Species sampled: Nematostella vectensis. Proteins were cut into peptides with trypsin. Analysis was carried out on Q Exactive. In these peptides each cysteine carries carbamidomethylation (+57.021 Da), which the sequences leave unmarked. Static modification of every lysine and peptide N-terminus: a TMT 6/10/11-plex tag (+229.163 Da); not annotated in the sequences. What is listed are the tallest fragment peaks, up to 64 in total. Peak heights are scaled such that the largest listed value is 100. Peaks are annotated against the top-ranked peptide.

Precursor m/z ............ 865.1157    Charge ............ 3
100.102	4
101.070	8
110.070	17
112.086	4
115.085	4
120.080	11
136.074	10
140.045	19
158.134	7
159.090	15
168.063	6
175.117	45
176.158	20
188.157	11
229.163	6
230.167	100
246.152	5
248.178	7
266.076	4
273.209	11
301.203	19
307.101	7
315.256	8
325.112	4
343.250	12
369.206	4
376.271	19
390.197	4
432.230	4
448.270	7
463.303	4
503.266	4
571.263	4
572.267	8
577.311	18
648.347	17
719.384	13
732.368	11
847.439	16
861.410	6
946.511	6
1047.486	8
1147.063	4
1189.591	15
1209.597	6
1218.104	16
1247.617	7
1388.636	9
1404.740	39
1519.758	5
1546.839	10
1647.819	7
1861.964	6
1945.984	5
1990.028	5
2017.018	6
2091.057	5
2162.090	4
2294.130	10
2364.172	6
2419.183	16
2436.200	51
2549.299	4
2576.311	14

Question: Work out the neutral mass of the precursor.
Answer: 2592.325 Da, where the mass equals 3 times (m/z − 1.00728).

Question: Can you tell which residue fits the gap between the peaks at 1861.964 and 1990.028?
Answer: Observed 128.064, residue mass 128.059, matched to glutamine (Q).

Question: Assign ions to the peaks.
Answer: 175.117 [y1 +R], 246.152 [y2 +A], 432.230 [y3 +W], 503.266 [y4 +A], 732.368 [y6 +QT], 861.410 [y7 +E], 1047.486 [y8 +W], 1404.740 [y9 +K], 1519.758 [y10 +D], 1647.819 [y11 +Q], 1945.984 [y14 +AQV], 2017.018 [y15 +A], 1147.063 [y17++ +FE], 301.203 [b1 +A], 448.270 [b2 +F], 577.311 [b3 +E], 648.347 [b4 +A], 719.384 [b5 +A], 847.439 [b6 +Q], 946.511 [b7 +V], 1189.591 [b9 +QD], 1546.839 [b10 +K], 1861.964 [b12 +WE], 1990.028 [b13 +Q], 2091.057 [b14 +T], 2162.090 [b15 +A], 273.209 [a1], 101.070 [imm. Q], 112.086 [imm. R-NH3], 120.080 [imm. F], 159.090 [imm. W], 230.167 [tag ion]

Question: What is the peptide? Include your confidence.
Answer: AFEAAQVQDKWEQTAWAR
Reliability: 0.99

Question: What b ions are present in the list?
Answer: b1, b2, b3, b4, b5, b6, b7, b9, b10, b12, b13, b14 and b15.